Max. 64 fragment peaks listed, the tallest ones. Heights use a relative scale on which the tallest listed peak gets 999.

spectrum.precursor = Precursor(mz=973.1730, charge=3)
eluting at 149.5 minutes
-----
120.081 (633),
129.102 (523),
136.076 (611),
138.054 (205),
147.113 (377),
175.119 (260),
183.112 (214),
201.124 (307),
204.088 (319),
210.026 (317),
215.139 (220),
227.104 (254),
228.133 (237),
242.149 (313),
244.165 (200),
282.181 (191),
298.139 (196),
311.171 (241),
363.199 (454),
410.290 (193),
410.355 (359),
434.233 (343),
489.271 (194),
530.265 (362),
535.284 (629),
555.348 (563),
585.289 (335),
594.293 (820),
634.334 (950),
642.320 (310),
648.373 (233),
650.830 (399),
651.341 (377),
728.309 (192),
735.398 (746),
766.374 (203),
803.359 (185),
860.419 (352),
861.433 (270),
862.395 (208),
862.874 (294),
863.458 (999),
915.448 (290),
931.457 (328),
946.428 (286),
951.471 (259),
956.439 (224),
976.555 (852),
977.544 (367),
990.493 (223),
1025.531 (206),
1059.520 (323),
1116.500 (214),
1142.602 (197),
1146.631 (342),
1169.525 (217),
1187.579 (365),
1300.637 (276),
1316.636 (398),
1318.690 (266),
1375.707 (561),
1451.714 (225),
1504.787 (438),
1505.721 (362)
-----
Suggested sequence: HPGTQLPEAQQIIEGGDGLLQSLTATSR, probability 99%
Chemical formula: C124H205N37O44
Mass error: +1.0 ppm
Protein match: Uncharacterized protein (DPMN_145837, A0A9D4F7H9)
Position in protein: 340-367
Observed mass: 2916.497 Da
Identified fragments: 863.458 -> y8; 634.334 -> b6; 976.555 -> y9; 594.293 -> b11 2+; 735.398 -> y7; 535.284 -> y5; 1375.707 -> y14; 363.199 -> y3; 1504.787 -> y15; 650.830 -> b12 2+; 651.341 -> y13-NH3 2+; 1187.579 -> b11; 530.265 -> b10 2+; 860.419 -> b8; 434.233 -> y4; 1146.631 -> y11; 585.289 -> b11-H2O 2+; 931.457 -> b9; 1059.520 -> b10; 242.149 -> int. QL; 642.320 -> b12-NH3 2+; 201.124 -> int. SL; 1318.690 -> y13; 175.119 -> y1; 227.104 -> int. PE; 648.373 -> y6; 215.139 -> int. LT; 183.112 -> int. SL-H2O; 1142.602 -> y22 2+; 298.139 -> int. PEA

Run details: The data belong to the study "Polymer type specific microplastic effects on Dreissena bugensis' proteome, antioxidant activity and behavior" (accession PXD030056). This one is from Dreissena rostriformis bugensis. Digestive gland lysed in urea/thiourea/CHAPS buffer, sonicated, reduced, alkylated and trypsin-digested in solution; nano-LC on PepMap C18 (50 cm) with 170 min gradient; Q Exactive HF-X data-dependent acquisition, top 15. Sample details: material: digestive gland. Digestion protease: trypsin. Measured on Q Exactive HF-X.